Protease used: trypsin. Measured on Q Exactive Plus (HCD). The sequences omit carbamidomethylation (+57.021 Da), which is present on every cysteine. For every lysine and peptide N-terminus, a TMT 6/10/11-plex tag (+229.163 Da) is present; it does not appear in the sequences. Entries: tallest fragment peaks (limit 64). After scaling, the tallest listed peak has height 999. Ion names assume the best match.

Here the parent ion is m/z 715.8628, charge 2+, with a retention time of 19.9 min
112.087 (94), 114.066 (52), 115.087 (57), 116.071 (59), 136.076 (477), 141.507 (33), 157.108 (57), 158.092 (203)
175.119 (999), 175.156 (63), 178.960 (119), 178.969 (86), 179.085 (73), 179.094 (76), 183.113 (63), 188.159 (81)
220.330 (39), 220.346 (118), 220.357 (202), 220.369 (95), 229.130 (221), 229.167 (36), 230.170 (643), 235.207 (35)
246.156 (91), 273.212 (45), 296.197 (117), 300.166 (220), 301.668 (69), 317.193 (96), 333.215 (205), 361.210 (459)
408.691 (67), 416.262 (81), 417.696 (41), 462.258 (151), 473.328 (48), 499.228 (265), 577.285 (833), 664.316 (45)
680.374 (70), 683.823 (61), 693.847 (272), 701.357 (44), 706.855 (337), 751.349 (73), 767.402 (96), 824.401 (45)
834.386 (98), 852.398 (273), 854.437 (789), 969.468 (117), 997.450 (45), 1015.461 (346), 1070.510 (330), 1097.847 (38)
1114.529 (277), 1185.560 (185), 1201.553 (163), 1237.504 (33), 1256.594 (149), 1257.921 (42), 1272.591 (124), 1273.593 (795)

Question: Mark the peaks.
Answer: 112.087: R-NH3 immonium; 136.076: Y immonium; 157.108: y1-H2O; 158.092: y1-NH3; 175.119: y1; 229.130: y2-NH3; 230.170: cleaved tag; 246.156: y2; 300.166: y3-NH3; 317.193: y3; 333.215: a1; 361.210: b1; 416.262: y4; 462.258: b2; 577.285: b3; 664.316: b4; 680.374: y6; 706.855: precursor-H2O^2+; 751.349: b5; 767.402: y7; 824.401: a6; 834.386: b6-H2O; 852.398: b6; 854.437: y8; 969.468: y9; 997.450: b7-H2O; 1015.461: b7; 1070.510: y10; 1114.529: b8; 1185.560: b9; 1256.594: b10

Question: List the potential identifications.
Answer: MTDSSTYVAAR
Probability: 99%

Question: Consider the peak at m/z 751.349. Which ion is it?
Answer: The m/z 751.349 peak is b5, meaning the first 5 residues (MTDSS), charge 1+.